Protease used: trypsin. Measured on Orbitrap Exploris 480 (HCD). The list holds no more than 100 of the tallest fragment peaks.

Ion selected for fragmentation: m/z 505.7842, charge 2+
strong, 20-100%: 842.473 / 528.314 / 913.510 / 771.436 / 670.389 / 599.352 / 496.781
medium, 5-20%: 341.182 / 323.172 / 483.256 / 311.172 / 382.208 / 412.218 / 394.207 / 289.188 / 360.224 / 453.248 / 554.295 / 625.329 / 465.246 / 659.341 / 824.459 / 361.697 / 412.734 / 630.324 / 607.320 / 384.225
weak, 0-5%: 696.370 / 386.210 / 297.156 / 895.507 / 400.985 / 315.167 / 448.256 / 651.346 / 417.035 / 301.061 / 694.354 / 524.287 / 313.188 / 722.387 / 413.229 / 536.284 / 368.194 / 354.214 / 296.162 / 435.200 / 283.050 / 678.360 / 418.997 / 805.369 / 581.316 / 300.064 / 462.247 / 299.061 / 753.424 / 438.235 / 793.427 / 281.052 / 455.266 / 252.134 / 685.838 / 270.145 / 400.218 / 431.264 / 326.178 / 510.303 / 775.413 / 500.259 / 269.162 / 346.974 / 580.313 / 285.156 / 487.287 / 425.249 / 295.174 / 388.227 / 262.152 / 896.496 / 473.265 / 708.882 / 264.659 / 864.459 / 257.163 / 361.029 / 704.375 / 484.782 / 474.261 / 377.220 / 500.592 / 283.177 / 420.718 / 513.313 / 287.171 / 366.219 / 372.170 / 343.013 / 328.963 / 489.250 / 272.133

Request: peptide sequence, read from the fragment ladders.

At charge 2+, a precursor m/z of 505.7842 gives a neutral mass of 1009.554 Da.

y series, read from the C-terminus, starting from water plus a proton (19.018):
y 289.188: +270.170 = an open gap
y 360.224: +71.036 = A
y 431.264: +71.040 = A
y 528.314: +97.050 = P
y 599.352: +71.038 = A
y 670.389: +71.037 = A
y 771.436: +101.047 = T
y 842.473: +71.037 = A
y 913.510: +71.037 = A
Spacing between the final y ion and MH+: 97.05 = P

The b ions, taken from the N-terminus, build up from a proton (1.007):
b 341.182: +340.175 = an open gap
b 412.218: +71.036 = A
b 483.256: +71.038 = A
b 580.313: +97.057 = P
b 651.346: +71.033 = A
b 722.387: +71.041 = A
b 793.427: +71.040 = A
b 864.459: +71.032 = A
Mass difference, last b ion to MH+ minus H2O: 128.09 = K

Matched to PAATAAPAAAAK, 1009.556 Da calc.

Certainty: 99%
Fragment annotation: y6++ 264.66, AAAA internal 285.16, y3+ 289.19, AAPA internal 311.17, a4+ 313.19, AATA internal 315.17, b4-H2O+ 323.17, b4+ 341.18, y4+ 360.22, y9-H2O++ 377.22, PAAAA internal 382.21, a5+ 384.23, b5-H2O+ 394.21, b5+ 412.22, y10-H2O++ 412.73, y10-NH3++ 413.23, y5+ 431.26, y11-H2O++ 448.26, b6-H2O+ 465.25, b6+ 483.26, precursor-H2O++ 496.78, y6+ 528.31, b7+ 580.31, y7+ 599.35, b8+ 651.35, y8+ 670.39, b9-H2O+ 704.38, b9+ 722.39, y9-H2O+ 753.42, y9+ 771.44, b10-H2O+ 775.41, b10+ 793.43, y10-H2O+ 824.46, y10+ 842.47, b11+ 864.46, y11-H2O+ 895.51, y11+ 913.51